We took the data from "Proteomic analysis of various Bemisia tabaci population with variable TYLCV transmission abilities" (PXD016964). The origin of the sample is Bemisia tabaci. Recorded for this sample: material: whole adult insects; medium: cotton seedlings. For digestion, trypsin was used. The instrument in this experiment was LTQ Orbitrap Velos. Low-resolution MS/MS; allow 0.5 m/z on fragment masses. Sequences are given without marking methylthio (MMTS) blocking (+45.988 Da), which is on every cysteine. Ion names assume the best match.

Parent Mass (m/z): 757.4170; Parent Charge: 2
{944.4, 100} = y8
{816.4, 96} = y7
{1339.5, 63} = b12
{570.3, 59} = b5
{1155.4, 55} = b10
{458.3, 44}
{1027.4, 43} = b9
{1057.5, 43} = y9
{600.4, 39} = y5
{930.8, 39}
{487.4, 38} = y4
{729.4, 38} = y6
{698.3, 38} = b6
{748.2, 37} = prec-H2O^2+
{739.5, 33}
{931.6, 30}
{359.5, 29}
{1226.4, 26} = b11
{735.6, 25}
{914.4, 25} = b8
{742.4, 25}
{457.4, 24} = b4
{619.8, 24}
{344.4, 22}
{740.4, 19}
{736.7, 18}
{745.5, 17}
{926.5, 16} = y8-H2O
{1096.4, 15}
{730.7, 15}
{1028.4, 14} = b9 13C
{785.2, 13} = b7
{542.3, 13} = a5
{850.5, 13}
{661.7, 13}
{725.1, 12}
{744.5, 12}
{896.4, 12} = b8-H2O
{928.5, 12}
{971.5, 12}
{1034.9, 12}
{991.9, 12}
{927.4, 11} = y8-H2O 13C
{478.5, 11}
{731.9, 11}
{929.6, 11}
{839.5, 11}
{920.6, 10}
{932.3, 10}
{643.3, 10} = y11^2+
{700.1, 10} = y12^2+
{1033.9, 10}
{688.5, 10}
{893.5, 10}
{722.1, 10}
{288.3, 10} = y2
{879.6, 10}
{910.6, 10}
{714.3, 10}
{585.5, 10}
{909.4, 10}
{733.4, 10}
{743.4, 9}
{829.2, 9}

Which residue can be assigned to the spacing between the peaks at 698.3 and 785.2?
Peak-to-peak difference 86.9; matches serine (S), residue mass 87.0.

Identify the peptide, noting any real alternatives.
DLDLLQSELQALR (confident, 99%)